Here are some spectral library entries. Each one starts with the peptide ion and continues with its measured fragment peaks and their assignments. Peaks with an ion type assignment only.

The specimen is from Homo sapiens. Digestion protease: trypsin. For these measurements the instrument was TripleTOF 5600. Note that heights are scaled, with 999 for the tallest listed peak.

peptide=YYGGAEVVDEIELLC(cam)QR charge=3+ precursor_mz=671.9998
84.044[90] (E-H2O immonium)
86.095[391] (L/I immonium)
102.056[137] (E immonium)
136.078[335] (Y immonium)
175.118[184] (y1)
278.117[90] (YGG internal)
286.156[89] (y2-NH3)
299.139[226] (a2)
300.159[107] (AEV internal)
303.183[137] (y2)
327.138[132] (b2)
344.149[101] (VDE internal)
446.189[199] (y3-NH3)
463.214[999] (y3)
576.307[966] (y4)
613.263[87] (a6)
641.260[207] (b6)
689.387[808] (y5)
740.337[314] (b7)
800.415[184] (y6-H2O)
818.404[534] (y6)
931.500[143] (y7)
1083.470[219] (b10)
1175.603[418] (y9)
1274.631[115] (y10)
1325.583[149] (b12)
Confidence: near certain

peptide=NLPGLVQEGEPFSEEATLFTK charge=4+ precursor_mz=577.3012
84.045[209] (E-H2O immonium)
86.096[519] (L/I immonium)
120.081[471] (F immonium)
147.111[180] (y1)
200.138[999] (a2)
228.136[277] (b2)
248.161[431] (y2)
268.169[723] (LPG internal)
367.233[525] (PGLV internal)
382.216[179] (b4)
395.226[470] (y3)
478.271[191] (b5-NH3)
495.301[499] (b5)
508.314[151] (y4)
594.362[212] (b6)
609.371[580] (y5)
626.327[296] (y11-H2O 2+)
635.320[359] (y11 2+)
791.444[181] (y7-H2O)
938.492[185] (y8)
Confidence: near certain

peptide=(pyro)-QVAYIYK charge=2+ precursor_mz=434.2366
86.094[86] (L/I immonium)
136.074[557] (Y immonium)
147.112[185] (y1)
183.111[353] (a2)
207.115[174] (AY-CO internal)
211.109[92] (b2)
235.106[128] (AY internal)
249.161[170] (YI-CO internal)
254.147[47] (a3)
277.153[98] (YI internal)
282.147[115] (b3)
292.166[74] (y2-H2O)
293.666[38] (y4 2+)
310.176[999] (y2)
329.185[41] (y5 2+)
423.261[963] (y3)
445.214[195] (b4)
530.303[25] (a5)
558.303[38] (b5)
586.313[173] (y4)
657.372[440] (y5)
Confidence: near certain

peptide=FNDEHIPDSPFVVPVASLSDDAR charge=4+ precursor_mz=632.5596
86.096[414] (L/I immonium)
229.132[172] (y2-NH3)
246.156[883] (y2)
361.181[261] (y3)
567.743[182] (b10-H2O 2+)
576.758[213] (b10 2+)
676.313[165] (y6)
699.823[478] (b12 2+)
728.342[229] (a6)
749.362[251] (b13 2+)
756.325[450] (b6)
763.363[899] (y7)
834.401[568] (y8)
835.378[198] (b7-H2O)
933.462[316] (y9)
1012.511[201] (y10-H2O)
1030.522[999] (y10)
1037.446[364] (b9-H2O)
1055.445[247] (b9)
1299.547[375] (b11)
1497.719[327] (b13)
Confidence: near certain